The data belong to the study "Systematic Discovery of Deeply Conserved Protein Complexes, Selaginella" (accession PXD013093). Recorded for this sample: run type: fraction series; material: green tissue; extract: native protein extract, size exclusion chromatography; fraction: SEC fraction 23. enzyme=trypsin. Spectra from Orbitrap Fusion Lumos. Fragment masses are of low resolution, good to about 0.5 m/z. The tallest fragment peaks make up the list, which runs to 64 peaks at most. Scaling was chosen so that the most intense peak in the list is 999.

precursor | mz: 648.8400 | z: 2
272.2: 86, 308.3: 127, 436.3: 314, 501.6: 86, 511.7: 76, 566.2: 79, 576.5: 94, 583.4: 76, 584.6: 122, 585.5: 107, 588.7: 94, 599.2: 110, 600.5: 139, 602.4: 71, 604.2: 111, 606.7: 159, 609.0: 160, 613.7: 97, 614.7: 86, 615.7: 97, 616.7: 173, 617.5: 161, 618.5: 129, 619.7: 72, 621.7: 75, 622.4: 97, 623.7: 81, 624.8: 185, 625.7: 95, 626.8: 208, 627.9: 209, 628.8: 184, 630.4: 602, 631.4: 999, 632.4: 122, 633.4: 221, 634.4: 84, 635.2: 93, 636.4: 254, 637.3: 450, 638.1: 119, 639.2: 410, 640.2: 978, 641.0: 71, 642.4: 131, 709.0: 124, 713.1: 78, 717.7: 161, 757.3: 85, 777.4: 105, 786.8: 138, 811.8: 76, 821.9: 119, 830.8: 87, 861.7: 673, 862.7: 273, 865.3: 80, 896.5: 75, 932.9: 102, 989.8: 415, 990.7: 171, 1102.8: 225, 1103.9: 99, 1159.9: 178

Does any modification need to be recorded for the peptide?
Modifications to report: none.

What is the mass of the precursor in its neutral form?
The value is 1295.665 Da, the product of (m/z − 1.00728) and 2.

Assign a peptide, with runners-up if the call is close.
HGIGAPPNTFSAK
Probability: 98%

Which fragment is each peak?
640.2 precursor-H2O²⁺; 861.7 y8; 989.8 y10; 436.3 b5; 862.7 y8 13C; 1102.8 y11; 1159.9 y12; 990.7 y10 13C; 308.3 b3; 1103.9 y11 13C

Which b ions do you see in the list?
b3 and b5.